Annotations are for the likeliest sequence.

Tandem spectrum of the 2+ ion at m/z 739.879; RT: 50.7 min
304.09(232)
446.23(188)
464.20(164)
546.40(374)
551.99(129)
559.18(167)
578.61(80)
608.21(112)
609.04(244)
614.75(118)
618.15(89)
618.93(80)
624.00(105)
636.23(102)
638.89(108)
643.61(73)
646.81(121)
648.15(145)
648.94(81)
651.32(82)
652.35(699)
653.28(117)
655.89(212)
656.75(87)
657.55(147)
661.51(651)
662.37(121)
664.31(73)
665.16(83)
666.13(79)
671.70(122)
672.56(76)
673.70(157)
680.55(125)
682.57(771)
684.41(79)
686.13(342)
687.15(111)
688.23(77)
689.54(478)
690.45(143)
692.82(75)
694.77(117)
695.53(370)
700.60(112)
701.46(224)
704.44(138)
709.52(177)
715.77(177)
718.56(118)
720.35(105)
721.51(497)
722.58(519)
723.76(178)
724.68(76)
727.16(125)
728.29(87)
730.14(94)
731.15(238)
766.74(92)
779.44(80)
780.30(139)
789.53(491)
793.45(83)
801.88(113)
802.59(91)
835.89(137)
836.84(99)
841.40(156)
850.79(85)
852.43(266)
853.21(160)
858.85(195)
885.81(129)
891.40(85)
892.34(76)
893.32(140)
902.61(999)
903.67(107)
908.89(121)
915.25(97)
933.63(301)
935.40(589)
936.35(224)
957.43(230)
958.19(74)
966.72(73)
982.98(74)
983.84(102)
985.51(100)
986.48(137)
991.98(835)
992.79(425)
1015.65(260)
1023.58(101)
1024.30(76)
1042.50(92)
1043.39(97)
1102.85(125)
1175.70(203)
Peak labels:
y4	546.40
y5 +D	661.51
y6 +K	789.53
y7 +L	902.61
y8 +I	1015.65
y9 +S	1102.85
y9^2	551.99
y10^2 +N	609.04
y11^2 +F	682.57
b4	464.20
b8	933.63
b10 +IE	1175.70
b4-H2O	446.23
parent-H2O^2	731.15
y5 iso1	662.37
y7 iso1	903.67
Suggested sequence: DFNSILKDIEER
Chance of being right: 0.99
Other contenders: -
Modified residues: none
Elemental formula: C64H103N17O23
Explained intensity: 28%
Species: Bacillus subtilis
Measured neutral mass: 1477.743 Da
Peptide ends: one end was not made by the enzyme

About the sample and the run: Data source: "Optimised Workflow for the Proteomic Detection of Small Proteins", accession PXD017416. Source species: Bacillus subtilis subsp. subtilis str. 168. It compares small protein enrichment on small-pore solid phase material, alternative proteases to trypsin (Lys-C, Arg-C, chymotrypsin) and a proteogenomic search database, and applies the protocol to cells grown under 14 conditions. The sample: strain: 168 trp+; material: cells (intracellular proteins); extract: Arg-C digest; method: LTQ Orbitrap Elite, CID. Cleaved with trypsin. Fragmentation was carried out by CID. Fragments were measured at unit resolution, so match them within 0.5 m/z.